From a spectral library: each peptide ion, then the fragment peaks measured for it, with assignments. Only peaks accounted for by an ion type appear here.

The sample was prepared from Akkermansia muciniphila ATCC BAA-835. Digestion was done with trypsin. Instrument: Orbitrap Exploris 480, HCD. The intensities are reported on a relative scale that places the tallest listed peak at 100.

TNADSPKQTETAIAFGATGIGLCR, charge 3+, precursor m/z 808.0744
[101.071, 13] imm. Q, [120.081, 20] imm. F, [159.076, 12] internal-TG, [175.119, 8] y1, [216.098, 20] b2
[230.113, 12] internal-QT, [287.134, 8] b3, [448.233, 25] y4, [561.321, 11] y5, [578.267, 25] b11-H2O++
[587.272, 23] b11++, [613.786, 46] b12-H2O++, [618.339, 43] y6, [622.792, 30] b12++, [679.333, 11] b13++
[714.852, 9] b14++, [719.387, 35] y7, [790.424, 31] y8, [847.446, 100] y9, [994.512, 83] y10
[1065.551, 55] y11, [1178.637, 11] y12, [1226.567, 9] b12-H2O, [1244.577, 36] b12
Chance of being right: 0.99

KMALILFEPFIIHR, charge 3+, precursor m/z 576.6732
[102.055, 19] imm. E, [110.071, 3] imm. H, [120.081, 52] imm. F, [175.119, 11] y1, [185.129, 2] internal-AL
[199.181, 4] internal-LI-CO, [203.085, 5] internal-MA, [217.133, 12] internal-PF-CO, [227.174, 4] internal-LI, [233.165, 5] internal-LF-CO
[245.128, 10] internal-PF, [249.123, 3] internal-FE-CO, [261.160, 5] internal-LF, [269.677, 2] y4++, [277.117, 7] internal-FE
[295.151, 2] y2-NH3, [298.212, 5] internal-ALI, [312.177, 11] y2, [316.169, 7] internal-MAL, [331.179, 2] b3
[358.213, 4] internal-PFI, [390.203, 3] internal-LFE, [391.737, 43] y6++, [408.237, 2] y3-NH3, [411.296, 4] internal-ALIL
[416.268, 2] a4, [425.262, 29] y3, [427.240, 2] b4-NH3, [429.251, 4] internal-MALI, [444.265, 7] b4
[447.252, 10] y7-H2O++, [503.283, 2] internal-ILFE, [529.355, 6] a5, [538.346, 37] y4, [540.327, 2] b5-NH3
[557.348, 28] b5, [642.440, 6] a6, [653.406, 2] b6-NH3, [670.432, 44] b6, [685.414, 31] y5
[765.443, 4] y6-NH3, [782.467, 100] y6, [789.507, 2] a7, [817.501, 21] b7, [893.501, 5] y7-H2O
[911.510, 13] y7, [918.552, 2] a8, [946.543, 18] b8, [1058.579, 12] y8, [1171.667, 5] y9
[1190.672, 4] b10
Chance of being right: 0.99

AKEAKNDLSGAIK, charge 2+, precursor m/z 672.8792
[129.102, 100] y1-H2O, [130.086, 14] y1-NH3, [147.113, 41] y1, [200.139, 26] b2, [258.144, 22] internal-LSG
[260.197, 16] y2, [298.140, 45] internal-DLS-H2O, [316.150, 11] internal-DLS, [329.182, 27] b3, [475.286, 15] y5
[499.252, 12] b10-NH3++, [543.283, 16] b11++, [564.306, 18] y11-H2O++, [573.313, 31] y11++, [588.375, 16] y6
[637.356, 40] y12++, [663.878, 19] parent-H2O++, [664.364, 24] parent-NH3++, [703.401, 14] y7, [817.440, 45] y8
[870.468, 12] b8, [945.537, 33] y9, [1016.574, 50] y10, [1085.562, 31] b11, [1145.615, 46] y11
[1198.632, 19] b12
Chance of being right: 0.99

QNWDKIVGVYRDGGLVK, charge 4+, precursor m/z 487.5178
[101.071, 8] a1, [129.102, 52] y1-H2O, [130.086, 21] y1-NH3, [147.113, 33] y1, [159.091, 16] imm. W
[225.099, 5] b2-H2O, [226.083, 6] b2-NH3, [244.129, 8] internal-DK, [246.181, 10] y2, [412.164, 6] b3-NH3
[454.254, 10] y8++, [473.308, 5] y5, [483.012, 8] parent-H2O++++, [483.263, 15] parent-NH3++++, [526.205, 10] b4-H2O
[527.192, 8] b4-NH3, [532.298, 100] y10++, [568.985, 6] y15+++, [581.832, 64] y11++, [606.999, 5] y16+++
[638.373, 16] y12++, [654.303, 10] b5-H2O, [655.288, 10] b5-NH3, [702.420, 6] y13++, [759.939, 7] y14++
[768.368, 17] b6-NH3, [785.890, 4] b14-H2O++, [786.390, 9] b14-NH3++, [842.434, 6] b15-H2O++, [889.487, 13] y8-H2O
[1063.592, 5] y10
Chance of being right: 0.99

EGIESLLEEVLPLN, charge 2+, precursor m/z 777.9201
[102.055, 3] a1, [133.061, 16] y1, [183.149, 40] internal-LP-CO, [187.072, 3] b2, [211.144, 51] internal-LP
[229.119, 3] y2-NH3, [243.135, 4] internal-IE, [246.144, 15] y2, [282.146, 2] b3-H2O, [300.154, 4] b3
[325.186, 2] y3-H2O, [326.171, 10] y3-NH3, [343.197, 100] y3, [372.176, 2] internal-LEE, [411.188, 3] b4-H2O
[429.197, 4] b4, [439.256, 3] y4-NH3, [443.252, 4] internal-IESL, [456.282, 19] y4, [471.244, 3] internal-LEEV
[498.216, 5] b5-H2O, [516.232, 3] b5, [601.318, 3] a6, [611.304, 11] b6-H2O, [629.313, 10] b6
[714.403, 3] a7, [724.388, 7] b7-H2O, [742.400, 11] b7, [853.432, 6] b8-H2O, [871.435, 10] b8
[982.479, 6] b9-H2O, [1000.483, 21] b9, [1071.556, 2] a10, [1081.541, 5] b10-H2O, [1099.549, 12] b10
[1212.649, 3] b11
Chance of being right: 0.99

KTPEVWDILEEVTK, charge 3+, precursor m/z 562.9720
[102.055, 7] imm. E, [129.102, 36] y1-H2O, [130.085, 5] y1-NH3, [147.113, 11] y1, [159.092, 62] imm. W
[199.180, 6] internal-IL-CO, [201.123, 17] internal-VT, [212.139, 6] b2-H2O, [215.139, 8] internal-LE-CO, [227.102, 16] internal-PE
[227.176, 5] internal-IL, [230.149, 16] b2, [243.134, 11] internal-LE, [248.161, 30] y2, [259.093, 7] internal-EE
[302.114, 15] internal-WD, [326.170, 31] internal-PEV, [347.230, 23] y3, [359.703, 6] y6++, [372.174, 16] internal-LEE
[401.180, 5] internal-VWD, [427.220, 9] internal-TPEV, [428.712, 5] b7++, [456.247, 13] b4, [458.261, 7] y4-H2O
[471.247, 7] internal-DILE, [476.269, 22] y4, [512.250, 6] internal-PEVW, [527.321, 6] a5, [537.304, 21] b5-H2O
[555.314, 38] b5, [587.305, 9] y5-H2O, [605.313, 77] y5, [627.277, 25] internal-PEVWD, [718.398, 100] y6
[740.356, 6] internal-PEVWDI, [831.485, 29] y7, [838.413, 7] b7-H2O, [856.421, 87] b7, [946.509, 32] y8
[969.498, 21] b8
Chance of being right: 0.99